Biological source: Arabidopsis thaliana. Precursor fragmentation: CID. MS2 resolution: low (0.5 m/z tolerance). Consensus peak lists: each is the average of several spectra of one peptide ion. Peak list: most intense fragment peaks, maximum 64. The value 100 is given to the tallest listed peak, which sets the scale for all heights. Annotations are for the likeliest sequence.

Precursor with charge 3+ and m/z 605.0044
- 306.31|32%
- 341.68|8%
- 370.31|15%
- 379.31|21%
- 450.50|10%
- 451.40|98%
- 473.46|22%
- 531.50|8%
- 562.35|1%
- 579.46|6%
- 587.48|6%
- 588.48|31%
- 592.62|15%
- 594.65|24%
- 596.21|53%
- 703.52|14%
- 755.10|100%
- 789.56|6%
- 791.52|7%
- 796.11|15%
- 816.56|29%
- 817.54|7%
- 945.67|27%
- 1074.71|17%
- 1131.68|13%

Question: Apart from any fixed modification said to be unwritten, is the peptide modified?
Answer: The answer is yes: an iTRAQ 8-plex tag on the N-terminus, carbamidomethylation on C10 and an iTRAQ 8-plex tag on K11.

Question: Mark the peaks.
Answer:
451.40 y(1) +K[iTRAQ8plex]
306.31 y(2)(2+) +C[Carbamidomethyl]
341.68 y(3)(2+) +A
370.31 y(4)(2+) +G
588.48 b(3) +[iTRAQ8plex]-LGI
703.52 b(4) +D
816.56 b(5) +L
945.67 b(6) +E
473.46 b(6)(2+)
1074.71 b(7) +E
1131.68 b(8) +G
817.54 b(5)+i

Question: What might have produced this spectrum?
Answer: [iTRAQ8plex]-LGIDLEEGAC[Carbamidomethyl]K[iTRAQ8plex]
Probability: 99%

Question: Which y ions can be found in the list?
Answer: y1, y2, y3 and y4.

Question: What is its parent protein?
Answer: T-complex protein 1 subunit theta (CCT8, Q94K05), residues 481 to 491.